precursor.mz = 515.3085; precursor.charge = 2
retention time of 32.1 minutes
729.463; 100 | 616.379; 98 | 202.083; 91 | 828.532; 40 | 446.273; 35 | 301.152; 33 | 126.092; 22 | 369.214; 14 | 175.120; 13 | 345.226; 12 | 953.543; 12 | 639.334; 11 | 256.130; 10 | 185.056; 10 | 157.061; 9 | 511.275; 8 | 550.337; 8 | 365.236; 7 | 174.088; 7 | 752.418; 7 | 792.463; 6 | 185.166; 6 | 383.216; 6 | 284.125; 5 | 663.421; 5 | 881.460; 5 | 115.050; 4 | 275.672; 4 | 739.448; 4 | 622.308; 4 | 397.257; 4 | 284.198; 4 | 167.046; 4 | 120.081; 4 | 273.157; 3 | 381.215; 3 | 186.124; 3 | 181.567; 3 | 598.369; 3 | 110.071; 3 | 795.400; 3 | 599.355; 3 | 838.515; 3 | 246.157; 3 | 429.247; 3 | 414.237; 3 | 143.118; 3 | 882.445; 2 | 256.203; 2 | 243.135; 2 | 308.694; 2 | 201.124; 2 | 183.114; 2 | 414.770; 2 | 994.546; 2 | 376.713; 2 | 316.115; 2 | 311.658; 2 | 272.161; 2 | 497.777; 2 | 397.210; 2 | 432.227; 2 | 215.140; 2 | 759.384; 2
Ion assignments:
175.12 → y1 +R
345.23 → y3 +GI
446.27 → y4 +T
616.38 → y5 +K(+42.01)
308.69 → y5²⁺
729.46 → y6 +I
365.24 → y6²⁺
828.53 → y7 +V
414.77 → y7²⁺
202.08 → b2 +SN
301.15 → b3 +V
414.24 → b4 +I
429.25 → y4-NH3
598.37 → y5-H2O
599.36 → y5-NH3
185.06 → b2-NH3
284.13 → b3-NH3
397.21 → b4-NH3
174.09 → a2
273.16 → a3
256.20 → int(IK(+42.01)-CO)
272.16 → int(K(+42.01)T)
284.20 → int(IK(+42.01))
126.09 → immonium K(ac)-NH3
143.12 → immonium K(ac)
Ranking: {"SNVIK(+42.01)TGIR": 0.99}
Formula: C44H80N14O14
Calculated mass: 1028.5978 Da
Precursor mass error: +4.5 ppm
Residues whose order the peaks leave open: S1-N2, G7-I8

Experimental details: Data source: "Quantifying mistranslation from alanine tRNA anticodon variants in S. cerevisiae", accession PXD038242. Taxonomy: Saccharomyces cerevisiae. Conditions of this sample: material: cells; medium: medium lacking leucine and uracil. The digestion used trypsin. Acquisition details: instrument Orbitrap Eclipse, fragmentation HCD.